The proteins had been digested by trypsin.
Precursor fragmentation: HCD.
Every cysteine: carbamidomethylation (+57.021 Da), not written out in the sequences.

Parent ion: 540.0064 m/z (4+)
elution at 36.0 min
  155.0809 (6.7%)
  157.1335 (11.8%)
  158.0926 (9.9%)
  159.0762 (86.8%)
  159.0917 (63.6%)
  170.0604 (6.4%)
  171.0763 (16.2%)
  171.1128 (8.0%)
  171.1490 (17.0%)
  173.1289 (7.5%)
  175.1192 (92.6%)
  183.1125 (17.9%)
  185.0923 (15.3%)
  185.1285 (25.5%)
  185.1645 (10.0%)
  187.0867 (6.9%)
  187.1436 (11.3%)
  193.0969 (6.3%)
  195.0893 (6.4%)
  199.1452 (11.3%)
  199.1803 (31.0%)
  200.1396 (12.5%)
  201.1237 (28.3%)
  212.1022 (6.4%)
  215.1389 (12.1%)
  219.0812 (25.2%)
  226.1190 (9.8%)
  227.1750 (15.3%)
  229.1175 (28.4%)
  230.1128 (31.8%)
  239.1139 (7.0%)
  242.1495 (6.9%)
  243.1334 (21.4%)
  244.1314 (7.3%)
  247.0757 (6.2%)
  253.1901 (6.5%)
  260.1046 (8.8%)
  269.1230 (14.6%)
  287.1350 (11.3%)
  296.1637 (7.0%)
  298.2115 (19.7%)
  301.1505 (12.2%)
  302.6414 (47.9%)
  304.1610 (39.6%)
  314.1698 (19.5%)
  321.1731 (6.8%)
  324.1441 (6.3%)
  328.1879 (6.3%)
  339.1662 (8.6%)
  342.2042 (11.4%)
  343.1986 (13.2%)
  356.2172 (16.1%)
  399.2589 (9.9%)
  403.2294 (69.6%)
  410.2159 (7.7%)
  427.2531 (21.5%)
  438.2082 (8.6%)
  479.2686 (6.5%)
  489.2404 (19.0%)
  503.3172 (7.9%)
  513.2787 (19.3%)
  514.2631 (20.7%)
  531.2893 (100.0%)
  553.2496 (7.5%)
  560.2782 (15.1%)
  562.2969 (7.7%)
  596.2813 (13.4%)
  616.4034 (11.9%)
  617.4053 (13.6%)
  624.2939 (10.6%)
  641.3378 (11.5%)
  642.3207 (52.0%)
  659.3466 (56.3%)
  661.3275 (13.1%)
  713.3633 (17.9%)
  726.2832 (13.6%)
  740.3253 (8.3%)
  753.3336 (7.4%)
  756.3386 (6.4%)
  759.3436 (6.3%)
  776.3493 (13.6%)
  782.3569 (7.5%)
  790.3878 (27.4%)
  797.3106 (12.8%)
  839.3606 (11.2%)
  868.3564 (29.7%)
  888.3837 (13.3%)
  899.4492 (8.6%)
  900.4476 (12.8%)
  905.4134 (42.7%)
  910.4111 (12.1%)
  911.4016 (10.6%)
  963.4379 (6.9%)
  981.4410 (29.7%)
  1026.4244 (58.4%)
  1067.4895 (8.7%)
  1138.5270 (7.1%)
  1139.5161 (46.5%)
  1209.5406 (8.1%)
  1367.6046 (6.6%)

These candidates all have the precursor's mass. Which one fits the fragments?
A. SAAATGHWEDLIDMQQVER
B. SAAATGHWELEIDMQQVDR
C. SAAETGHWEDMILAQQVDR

SAAATGHWEDLIDMQQVER, listed as A. Per candidate, the matched b and y ions number 15 for A, 7 for B and 3 for C.

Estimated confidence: 99%
Assignments:
  158.0926 y1-NH3
  159.0762 b2
  159.0917 Imm-W
  175.1192 y1
  195.0893 int. GH
  199.1803 int. LI-CO
  201.1237 int. DL-CO
  212.1022 b3-H2O
  219.0812 int. DM-CO
  227.1750 int. LI
  229.1175 int. DL
  230.1128 b3
  247.0757 int. DM
  260.1046 int. MQ
  287.1350 y2-NH3
  301.1505 b4
  304.1610 y2
  321.1731 y5-H2O^2
  324.1441 int. HW
  342.2042 int. DLI
  403.2294 y3
  513.2787 y4-H2O
  514.2631 y4-NH3
  531.2893 y4
  596.2813 b7
  641.3378 y5-H2O
  642.3207 y5-NH3
  659.3466 y5
  782.3569 b8
  790.3878 y6
  888.3837 y7-NH3
  905.4134 y7
  911.4016 b9
  1026.4244 b10
  1139.5161 b11